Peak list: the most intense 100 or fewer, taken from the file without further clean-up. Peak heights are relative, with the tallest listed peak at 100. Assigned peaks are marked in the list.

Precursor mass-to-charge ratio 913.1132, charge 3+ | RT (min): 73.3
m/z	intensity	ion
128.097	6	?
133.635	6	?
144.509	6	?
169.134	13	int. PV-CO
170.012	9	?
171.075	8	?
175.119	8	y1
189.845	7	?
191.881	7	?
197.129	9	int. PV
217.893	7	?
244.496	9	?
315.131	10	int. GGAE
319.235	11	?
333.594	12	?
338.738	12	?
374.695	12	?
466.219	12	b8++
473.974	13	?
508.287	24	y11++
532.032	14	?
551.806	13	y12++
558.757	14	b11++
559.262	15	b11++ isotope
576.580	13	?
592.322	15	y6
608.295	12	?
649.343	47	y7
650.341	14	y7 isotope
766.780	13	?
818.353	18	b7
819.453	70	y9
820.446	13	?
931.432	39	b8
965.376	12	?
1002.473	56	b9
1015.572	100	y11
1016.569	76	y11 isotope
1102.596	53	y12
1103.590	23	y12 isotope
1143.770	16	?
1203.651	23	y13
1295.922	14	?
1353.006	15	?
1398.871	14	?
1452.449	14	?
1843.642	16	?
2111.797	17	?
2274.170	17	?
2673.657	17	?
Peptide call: HGYVDVM[Oxidation]IAGGAEM[Oxidation]ATSPVGLGGFAAAR
Estimated confidence: 0.90
Precursor error: +6.5 ppm
Matched intensity: 66%
Backbone bonds with an ion: 11 of 27
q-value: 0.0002
Neutral mass: 2736.318 Da

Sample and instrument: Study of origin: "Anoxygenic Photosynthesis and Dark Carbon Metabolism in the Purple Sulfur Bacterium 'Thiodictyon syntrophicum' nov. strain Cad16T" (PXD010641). The sample comes from Candidatus Thiodictyon syntrophicum str. Cad16. Recorded for this sample: strain: Cad16T; genome: GCA_002813775.1; material: cells from in situ dialysis bag culture; medium: autotrophic Pfennig's medium II; setting: Lake Cadagno chemocline, in situ. Digestion was done with trypsin. The peptide ions were fragmented by HCD; the mass spectrometer was Q Exactive.